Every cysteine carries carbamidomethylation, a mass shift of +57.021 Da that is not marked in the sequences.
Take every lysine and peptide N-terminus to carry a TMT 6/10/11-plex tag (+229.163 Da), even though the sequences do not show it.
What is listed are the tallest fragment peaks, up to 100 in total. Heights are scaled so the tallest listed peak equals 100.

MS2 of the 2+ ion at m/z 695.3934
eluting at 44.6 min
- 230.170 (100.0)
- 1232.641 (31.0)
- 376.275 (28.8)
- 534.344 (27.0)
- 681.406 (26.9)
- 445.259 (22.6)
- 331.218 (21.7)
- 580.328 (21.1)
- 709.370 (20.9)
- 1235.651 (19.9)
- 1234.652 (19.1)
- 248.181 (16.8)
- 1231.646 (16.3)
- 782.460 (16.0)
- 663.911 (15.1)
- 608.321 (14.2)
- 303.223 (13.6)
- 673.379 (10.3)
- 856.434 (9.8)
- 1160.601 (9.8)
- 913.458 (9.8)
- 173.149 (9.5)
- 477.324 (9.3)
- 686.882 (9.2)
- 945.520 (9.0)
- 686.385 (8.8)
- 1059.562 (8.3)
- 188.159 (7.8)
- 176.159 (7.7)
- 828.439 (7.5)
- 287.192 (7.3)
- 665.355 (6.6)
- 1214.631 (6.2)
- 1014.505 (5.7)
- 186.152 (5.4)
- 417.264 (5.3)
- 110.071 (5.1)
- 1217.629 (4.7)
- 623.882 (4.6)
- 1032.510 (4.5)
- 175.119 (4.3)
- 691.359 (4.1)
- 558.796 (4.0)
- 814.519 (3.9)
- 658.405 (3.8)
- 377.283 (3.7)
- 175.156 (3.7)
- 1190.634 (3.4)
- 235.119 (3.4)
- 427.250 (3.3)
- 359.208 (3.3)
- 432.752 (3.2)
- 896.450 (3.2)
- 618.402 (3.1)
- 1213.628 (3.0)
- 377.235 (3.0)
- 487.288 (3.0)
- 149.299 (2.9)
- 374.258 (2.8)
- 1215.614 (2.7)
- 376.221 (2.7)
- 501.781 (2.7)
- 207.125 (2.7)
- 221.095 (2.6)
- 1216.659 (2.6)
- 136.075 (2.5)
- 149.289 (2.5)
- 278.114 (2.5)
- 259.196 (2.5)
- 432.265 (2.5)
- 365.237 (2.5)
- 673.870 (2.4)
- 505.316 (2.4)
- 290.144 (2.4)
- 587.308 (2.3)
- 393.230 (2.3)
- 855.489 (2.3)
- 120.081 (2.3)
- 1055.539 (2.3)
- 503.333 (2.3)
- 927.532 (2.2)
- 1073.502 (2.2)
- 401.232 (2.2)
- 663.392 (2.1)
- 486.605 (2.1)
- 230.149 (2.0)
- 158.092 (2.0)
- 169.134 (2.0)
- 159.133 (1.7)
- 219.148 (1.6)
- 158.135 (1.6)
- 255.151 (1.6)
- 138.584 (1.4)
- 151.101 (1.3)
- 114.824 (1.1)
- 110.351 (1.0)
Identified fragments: 376.275 -> y1, 477.324 -> y2, 534.344 -> y3, 681.406 -> y4, 782.460 -> y5, 945.520 -> y6, 1059.562 -> y7, 331.218 -> b1, 445.259 -> b2, 608.321 -> b3, 709.370 -> b4, 856.434 -> b5, 913.458 -> b6, 1014.505 -> b7, 663.392 -> y4-H2O, 427.250 -> b2-H2O, 691.359 -> b4-H2O, 303.223 -> a1, 417.264 -> a2, 580.328 -> a3, 828.439 -> a5, 686.385 -> parent-H2O 2+, 686.882 -> parent-NH3 2+, 278.114 -> int NY, 120.081 -> imm. F, 136.075 -> imm. Y, 230.170 -> whole tag
Leading candidate: TNYTFGTK
How sure: confident, 99%
Modified residues: only the fixed ones
Monoisotopic mass: 1388.7706 Da
Error: +1.2 ppm
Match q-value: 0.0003
Observed mass: 1388.772 Da

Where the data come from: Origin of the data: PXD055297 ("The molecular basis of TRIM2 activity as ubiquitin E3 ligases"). Organisms in this study: Homo sapiens and Mus musculus. Sample conditions: method: TMT isobaric labelling, high pH reversed-phase fractionation, nanoLC-MS/MS DDA; fraction: fraction 3. Proteins were subjected to digestion with trypsin. Fragmentation = HCD.